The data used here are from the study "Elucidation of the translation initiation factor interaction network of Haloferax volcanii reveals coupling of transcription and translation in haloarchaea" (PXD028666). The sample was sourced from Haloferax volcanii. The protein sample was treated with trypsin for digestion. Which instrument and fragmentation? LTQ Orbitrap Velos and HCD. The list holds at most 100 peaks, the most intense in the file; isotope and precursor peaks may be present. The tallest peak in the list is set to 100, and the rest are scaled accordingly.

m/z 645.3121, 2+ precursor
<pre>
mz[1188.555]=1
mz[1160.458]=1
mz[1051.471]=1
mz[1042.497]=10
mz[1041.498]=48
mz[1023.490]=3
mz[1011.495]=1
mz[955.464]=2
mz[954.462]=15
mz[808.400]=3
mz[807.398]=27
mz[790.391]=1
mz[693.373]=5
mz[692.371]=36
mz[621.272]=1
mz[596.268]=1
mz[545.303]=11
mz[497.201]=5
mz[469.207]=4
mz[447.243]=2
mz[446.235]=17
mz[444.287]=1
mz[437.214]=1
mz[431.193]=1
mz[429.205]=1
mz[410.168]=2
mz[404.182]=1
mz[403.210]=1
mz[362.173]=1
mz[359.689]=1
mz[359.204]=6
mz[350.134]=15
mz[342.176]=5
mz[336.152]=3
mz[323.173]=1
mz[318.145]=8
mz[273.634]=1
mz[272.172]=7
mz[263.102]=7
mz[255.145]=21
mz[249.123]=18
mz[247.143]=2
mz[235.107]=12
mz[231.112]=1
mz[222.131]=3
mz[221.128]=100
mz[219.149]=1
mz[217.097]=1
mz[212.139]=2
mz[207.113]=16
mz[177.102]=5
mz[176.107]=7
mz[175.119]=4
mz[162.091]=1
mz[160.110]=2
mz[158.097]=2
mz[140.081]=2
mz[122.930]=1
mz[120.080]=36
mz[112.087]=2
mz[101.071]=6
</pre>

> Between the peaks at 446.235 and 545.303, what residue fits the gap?
The gap comes to 99.068. The residue that fits is valine (V), residue mass 99.068.

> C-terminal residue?
R = arginine.

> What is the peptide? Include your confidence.
TFSFDFVSSPR - confident, 99%

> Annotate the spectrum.
112.087	imm. R-17
120.080	imm. F
175.119	y1
207.113	FS-28 internal
217.097	FS-18 internal
219.149	FV-28 internal
221.128	a2
222.131	a2 M+1
231.112	b2-18
235.107	FS internal
247.143	FV internal
249.123	b2
255.145	y2-17
263.102	FD internal
272.172	y2
318.145	b3-18
336.152	b3
342.176	y3-17
350.134	SFD internal
359.204	y3
362.173	DFV internal
410.168	FDF internal
429.205	y4-17
446.235	y4
447.243	y4 M+1
497.201	FSFD internal
545.303	y5
692.371	y6
693.373	y6 M+1
807.398	y7
808.400	y7 M+1
954.462	y8
955.464	y8 M+1
1023.490	y9-18
1041.498	y9
1042.497	y9 M+1

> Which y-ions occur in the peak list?
y1, y2, y3, y4, y5, y6, y7, y8 and y9.